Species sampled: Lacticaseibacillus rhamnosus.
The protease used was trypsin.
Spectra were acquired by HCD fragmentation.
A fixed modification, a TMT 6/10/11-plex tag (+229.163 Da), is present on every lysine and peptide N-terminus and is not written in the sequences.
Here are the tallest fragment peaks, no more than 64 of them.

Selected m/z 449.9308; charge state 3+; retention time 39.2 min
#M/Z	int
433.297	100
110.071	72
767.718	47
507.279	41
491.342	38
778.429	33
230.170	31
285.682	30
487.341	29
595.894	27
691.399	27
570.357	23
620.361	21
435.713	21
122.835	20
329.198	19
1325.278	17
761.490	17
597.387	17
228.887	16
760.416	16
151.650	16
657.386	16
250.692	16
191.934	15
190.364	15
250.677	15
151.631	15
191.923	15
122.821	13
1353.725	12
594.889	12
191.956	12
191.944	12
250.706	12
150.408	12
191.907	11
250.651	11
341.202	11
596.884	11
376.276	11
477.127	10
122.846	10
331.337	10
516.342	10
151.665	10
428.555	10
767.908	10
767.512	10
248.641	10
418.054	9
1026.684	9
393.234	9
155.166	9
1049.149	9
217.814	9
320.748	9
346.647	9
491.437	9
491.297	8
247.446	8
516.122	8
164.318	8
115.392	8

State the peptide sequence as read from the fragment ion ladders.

Since the precursor at m/z 449.9308 has charge 3+, its neutral mass is 1346.771 Da.

y series, C-terminal end first, starting from the mass of water plus a proton (19.018):
y1 376.276: +357.258 = K(+229.16)
y2 433.297: +57.021 = G
y3 570.357: +137.060 = H
y4 657.386: +87.029 = S
Delta mass, final y ion to intact peptide (MH+): 690.39 = an unassigned stretch

b-ion series, N-terminus onward, starting at 1.007 (a proton):
b1 393.234: +392.227 = Y with the terminal +229.16
b2 507.279: +114.045 = N
b3 620.361: +113.082 = L/I
b4 691.399: +71.038 = A
b5 778.429: +87.030 = S
From the last b ion to the whole peptide (MH+, less water): 551.34 = an unassigned stretch

Sequence matched: YNLASHGK (theoretical mass 1346.771 Da). Caveat: nothing in these steps tells L from I.

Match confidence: almost certain
Ions assigned:
  376.28 y1
  433.30 y2
  570.36 y3
  285.68 y3^2
  657.39 y4
  329.20 y4^2
  393.23 b1
  507.28 b2
  620.36 b3
  691.40 b4
  778.43 b5
  760.42 b5-H2O
  110.07 Imm-H
  230.17 tag ion